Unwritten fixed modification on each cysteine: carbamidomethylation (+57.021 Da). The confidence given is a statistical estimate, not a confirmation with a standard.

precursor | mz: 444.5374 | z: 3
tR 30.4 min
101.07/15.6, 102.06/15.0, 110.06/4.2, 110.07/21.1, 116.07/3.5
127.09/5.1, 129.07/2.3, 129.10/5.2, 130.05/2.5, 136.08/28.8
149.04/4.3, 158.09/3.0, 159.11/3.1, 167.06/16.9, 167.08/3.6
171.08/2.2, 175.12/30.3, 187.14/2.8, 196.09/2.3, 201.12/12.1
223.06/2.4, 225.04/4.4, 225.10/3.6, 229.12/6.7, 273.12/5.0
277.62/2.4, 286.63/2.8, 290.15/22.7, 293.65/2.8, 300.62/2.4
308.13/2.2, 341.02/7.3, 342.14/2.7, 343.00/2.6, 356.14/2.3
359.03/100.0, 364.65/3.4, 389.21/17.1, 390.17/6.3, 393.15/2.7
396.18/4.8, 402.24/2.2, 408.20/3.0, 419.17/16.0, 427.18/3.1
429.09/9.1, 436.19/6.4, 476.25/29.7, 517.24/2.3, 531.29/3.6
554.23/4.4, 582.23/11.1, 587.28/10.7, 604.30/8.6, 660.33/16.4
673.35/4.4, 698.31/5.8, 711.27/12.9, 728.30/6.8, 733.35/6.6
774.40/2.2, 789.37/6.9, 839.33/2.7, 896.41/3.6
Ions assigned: 175.12 is y1, 290.15 is y2, 389.21 is y3, 476.25 is y4, 604.30 is y5, 733.35 is y6, 896.41 is y7, 517.24 is y8++, 436.19 is b4, 728.30 is b6, 364.65 is b6++, 158.09 is y1-NH3, 273.12 is y2-NH3, 587.28 is y5-NH3, 293.65 is y5-H2O++, 419.17 is b4-NH3, 582.23 is b5-NH3, 711.27 is b6-NH3, 356.14 is b6-NH3++, 839.33 is b7-NH3, 127.09 is a1, 408.20 is a4, 225.10 is internal SH, 101.07 is Q immonium, 102.06 is E immonium, 110.07 is H immonium, 136.08 is Y immonium
Rank 1: [Delta:H(2)C(2)]-QGSHYEQSVDR
Match probability: 0.75
Alternative assignments: none of these (prob. 0.25)
Precursor neutral mass: 1330.590 Da

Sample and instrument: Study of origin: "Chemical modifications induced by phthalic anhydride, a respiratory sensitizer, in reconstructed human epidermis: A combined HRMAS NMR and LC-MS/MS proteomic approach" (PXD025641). This one is from Homo sapiens. Sample conditions: material: reconstructed human epidermis. Protease for the digest: trypsin. The mass spectrometer used for acquisition was Q Exactive HF.